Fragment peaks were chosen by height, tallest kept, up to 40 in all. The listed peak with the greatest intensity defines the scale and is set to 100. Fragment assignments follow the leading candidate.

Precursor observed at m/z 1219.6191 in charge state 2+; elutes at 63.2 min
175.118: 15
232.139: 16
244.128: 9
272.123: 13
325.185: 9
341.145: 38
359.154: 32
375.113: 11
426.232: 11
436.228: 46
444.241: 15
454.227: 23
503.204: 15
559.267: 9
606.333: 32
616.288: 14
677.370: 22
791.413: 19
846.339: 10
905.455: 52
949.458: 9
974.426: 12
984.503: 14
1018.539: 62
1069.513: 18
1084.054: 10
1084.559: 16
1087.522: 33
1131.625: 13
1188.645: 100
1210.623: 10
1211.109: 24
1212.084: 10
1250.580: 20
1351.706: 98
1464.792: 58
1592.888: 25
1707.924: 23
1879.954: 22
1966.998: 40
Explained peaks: y1 +R 175.118, y2 +G 232.139, y4 +GF 436.228, y6 +GI 606.333, y7 +A 677.370, y8 +N 791.413, y9 +N 905.455, y10 +I 1018.539, y11 +I 1131.625, y12 +G 1188.645, y13 +Y 1351.706, y14 +L 1464.792, y15 +K 1592.888, y16 +D 1707.924, y18 +GD 1879.954, y19 +S 1966.998, y21(2+) +SI 1084.054, b3 +AAE 272.123, b4 +S 359.154, b6 +IS 559.267, b7 +G 616.288, b9 +DD 846.339, b10 +K 974.426, b11 +L 1087.522, b12 +Y 1250.580, b4-H2O 341.145, b5-H2O 454.227, b11-H2O 1069.513, a3 244.128, prec-H2O(2+) 1210.623, prec-NH3(2+) 1211.109, internal SGDD 375.113, y21(2+) isotope 1084.559
Best hit: AAESISGDDKLYGIINNAGIGFGR [almost certain]
Modified residues: none | Chemical formula: C106H168N30O36 | Monoisotopic mass: 2437.2238 Da | Error: -0.0 ppm | Intensity explained: 92% | Backbone bonds with an ion: 19 of 23 | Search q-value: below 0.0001 | Protein match: NAD(P)-binding protein (PHATRDRAFT_45918, B7FZ57) | Protein positions: 82-105 | Measured neutral mass: 2437.224 Da

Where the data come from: organism=Phaeodactylum tricornutum. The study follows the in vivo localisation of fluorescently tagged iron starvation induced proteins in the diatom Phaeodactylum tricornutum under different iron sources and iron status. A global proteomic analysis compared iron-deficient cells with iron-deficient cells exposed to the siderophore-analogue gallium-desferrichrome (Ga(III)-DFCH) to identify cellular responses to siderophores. Peptides were generated by digestion with trypsin. The mass spectrometer was Q Exactive Plus.